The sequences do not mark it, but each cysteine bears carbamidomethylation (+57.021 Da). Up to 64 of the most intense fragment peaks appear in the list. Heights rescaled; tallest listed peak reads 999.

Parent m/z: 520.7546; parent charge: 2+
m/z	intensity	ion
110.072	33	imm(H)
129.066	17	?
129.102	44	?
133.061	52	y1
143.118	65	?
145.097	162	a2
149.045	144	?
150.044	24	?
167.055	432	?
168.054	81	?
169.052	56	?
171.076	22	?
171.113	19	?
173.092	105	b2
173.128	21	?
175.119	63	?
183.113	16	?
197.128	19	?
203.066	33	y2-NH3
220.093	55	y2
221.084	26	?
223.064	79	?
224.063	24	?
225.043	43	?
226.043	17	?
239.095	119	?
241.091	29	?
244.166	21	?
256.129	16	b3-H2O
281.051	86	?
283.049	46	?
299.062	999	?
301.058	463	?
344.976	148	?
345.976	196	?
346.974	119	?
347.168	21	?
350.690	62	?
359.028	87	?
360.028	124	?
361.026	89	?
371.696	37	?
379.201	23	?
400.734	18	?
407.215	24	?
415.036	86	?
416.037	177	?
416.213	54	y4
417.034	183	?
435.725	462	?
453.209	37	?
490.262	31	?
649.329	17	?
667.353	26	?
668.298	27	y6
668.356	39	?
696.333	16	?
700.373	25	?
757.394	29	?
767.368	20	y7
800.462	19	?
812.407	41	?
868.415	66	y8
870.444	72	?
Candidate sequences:
* TATVDHPVSN (very likely, 85%)
PTMs: none
Formula: C43H69N13O17
Cleavages seen: 6 of 9
Taxon: Phaffia rhodozyma
Peptide ends: one end was not made by the enzyme
Stretches of unproven order: T1-A2, D5-H6, P7-V8

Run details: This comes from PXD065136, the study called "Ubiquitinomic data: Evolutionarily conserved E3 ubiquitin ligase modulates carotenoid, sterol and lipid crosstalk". Sample: Phaffia rhodozyma. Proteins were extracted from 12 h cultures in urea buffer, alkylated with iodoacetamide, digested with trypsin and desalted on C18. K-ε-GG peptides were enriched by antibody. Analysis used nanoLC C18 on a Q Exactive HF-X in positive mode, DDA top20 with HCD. The sample: strain: CBS 6938; genotype: wild type; material: cells; time: 12 h culture; extract: K-ε-GG ubiquitin remnant peptide enrichment. Protease for the digest: trypsin. For these measurements the instrument was Q Exactive HF-X and fragmentation was done by HCD.